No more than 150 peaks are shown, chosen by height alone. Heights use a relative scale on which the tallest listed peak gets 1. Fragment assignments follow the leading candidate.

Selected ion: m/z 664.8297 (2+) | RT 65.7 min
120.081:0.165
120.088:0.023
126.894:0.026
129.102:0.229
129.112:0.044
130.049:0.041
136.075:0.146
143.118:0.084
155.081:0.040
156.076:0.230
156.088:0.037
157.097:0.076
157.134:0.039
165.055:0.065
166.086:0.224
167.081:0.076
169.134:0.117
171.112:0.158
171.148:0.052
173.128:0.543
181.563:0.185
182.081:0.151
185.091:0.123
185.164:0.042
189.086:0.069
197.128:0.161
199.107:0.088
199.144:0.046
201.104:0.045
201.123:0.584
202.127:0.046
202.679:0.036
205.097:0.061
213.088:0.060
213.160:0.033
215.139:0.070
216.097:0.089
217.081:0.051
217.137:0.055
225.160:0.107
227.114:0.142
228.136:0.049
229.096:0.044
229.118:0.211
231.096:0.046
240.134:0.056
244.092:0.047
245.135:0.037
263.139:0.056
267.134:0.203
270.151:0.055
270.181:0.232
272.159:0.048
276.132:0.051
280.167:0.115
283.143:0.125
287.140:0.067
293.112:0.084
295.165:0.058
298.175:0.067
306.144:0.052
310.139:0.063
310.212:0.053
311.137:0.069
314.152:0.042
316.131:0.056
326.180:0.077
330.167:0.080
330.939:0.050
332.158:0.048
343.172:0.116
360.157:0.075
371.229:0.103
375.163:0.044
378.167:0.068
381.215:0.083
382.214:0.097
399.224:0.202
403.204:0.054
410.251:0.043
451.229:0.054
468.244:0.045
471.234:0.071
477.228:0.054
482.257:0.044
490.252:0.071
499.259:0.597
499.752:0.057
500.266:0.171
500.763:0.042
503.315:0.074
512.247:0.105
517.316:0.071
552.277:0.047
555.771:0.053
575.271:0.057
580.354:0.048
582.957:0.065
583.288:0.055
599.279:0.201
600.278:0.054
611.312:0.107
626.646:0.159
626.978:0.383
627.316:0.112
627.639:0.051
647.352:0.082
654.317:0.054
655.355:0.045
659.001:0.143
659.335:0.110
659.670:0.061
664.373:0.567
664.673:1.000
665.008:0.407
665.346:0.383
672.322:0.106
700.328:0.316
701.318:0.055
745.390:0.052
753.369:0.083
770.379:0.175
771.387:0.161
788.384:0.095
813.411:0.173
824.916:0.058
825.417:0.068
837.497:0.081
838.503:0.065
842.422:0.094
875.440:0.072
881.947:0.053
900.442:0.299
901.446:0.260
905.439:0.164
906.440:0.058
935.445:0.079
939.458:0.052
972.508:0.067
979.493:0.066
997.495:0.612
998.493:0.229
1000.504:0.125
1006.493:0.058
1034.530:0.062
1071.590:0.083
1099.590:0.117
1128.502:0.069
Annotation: 156.076: y1 +H | 227.114: y2 +A | 326.180: y3 +V | 512.247: y5 +GE | 599.279: y6 +S | 700.328: y7 +T | 813.411: y8 +L | 900.442: y9 +S | 997.495: y10 +P | 201.123: b2 +SL | 979.493: y10-H2O | 490.252: y10-H2O++ | 555.771: y11-H2O++ | 314.152: b3-H2O | 173.128: a2 | 280.167: int. PSL-H2O | 298.175: int. PSL | 316.131: int. MPS | 399.224: int. PSLT | 202.127: b2 iso1 | 600.278: y6 iso1 | 901.446: y9 iso1 | 998.493: y10 iso1
Interpretation: SLMPSLTSGEVAH
How sure: firm, 99%
Runners-up: -
Modifications: none; Calculated monoisotopic mass: 1327.6442 Da; Share of listed intensity explained: 26%; Bonds covered: 10 of 12; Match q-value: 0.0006; From protein: FAST kinase domain-containing protein 4 (TBRG4, Q969Z0); Residues: 322-334; Measured neutral mass: 1327.645 Da

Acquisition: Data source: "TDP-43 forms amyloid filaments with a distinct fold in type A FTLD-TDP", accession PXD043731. Source species: Homo sapiens. Proteins were cut into peptides with chymotrypsin. Spectra from Orbitrap Eclipse, fragmentation method HCD.